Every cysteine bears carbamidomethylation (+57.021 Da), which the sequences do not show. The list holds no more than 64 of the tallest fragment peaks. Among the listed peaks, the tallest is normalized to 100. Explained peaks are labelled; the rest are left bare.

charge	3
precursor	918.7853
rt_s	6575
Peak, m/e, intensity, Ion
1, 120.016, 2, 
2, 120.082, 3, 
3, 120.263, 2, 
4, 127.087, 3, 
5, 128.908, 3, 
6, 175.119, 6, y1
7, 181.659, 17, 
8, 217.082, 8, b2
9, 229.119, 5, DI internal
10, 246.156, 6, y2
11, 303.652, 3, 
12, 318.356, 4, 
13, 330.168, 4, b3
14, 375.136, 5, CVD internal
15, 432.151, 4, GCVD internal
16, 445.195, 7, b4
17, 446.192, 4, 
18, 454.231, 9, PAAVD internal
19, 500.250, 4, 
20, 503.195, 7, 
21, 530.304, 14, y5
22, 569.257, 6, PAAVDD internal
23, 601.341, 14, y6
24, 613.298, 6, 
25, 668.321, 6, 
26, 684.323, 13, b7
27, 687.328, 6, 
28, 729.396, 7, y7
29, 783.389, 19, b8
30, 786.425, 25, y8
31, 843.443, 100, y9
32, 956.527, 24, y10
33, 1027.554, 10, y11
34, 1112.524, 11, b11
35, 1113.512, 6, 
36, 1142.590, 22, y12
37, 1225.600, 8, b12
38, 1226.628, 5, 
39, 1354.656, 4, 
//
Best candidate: TDIDPAAVDDVIAGCVDAIGGQAGNIAR, very high, 99%
Calculated mass: 2753.3290 Da; Precursor error: +1.8 ppm; Intensity explained: 79%; Bonds covered: 17 of 27; Measured neutral mass: 2753.334 Da; Residues whose order the peaks leave open: T1-D2, P5-A7, D9-V11, A13-V16, G24-I26

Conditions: Species of origin: Mycobacterium tuberculosis H37Rv. Cleaved with trypsin. Instrument used: Orbitrap Eclipse.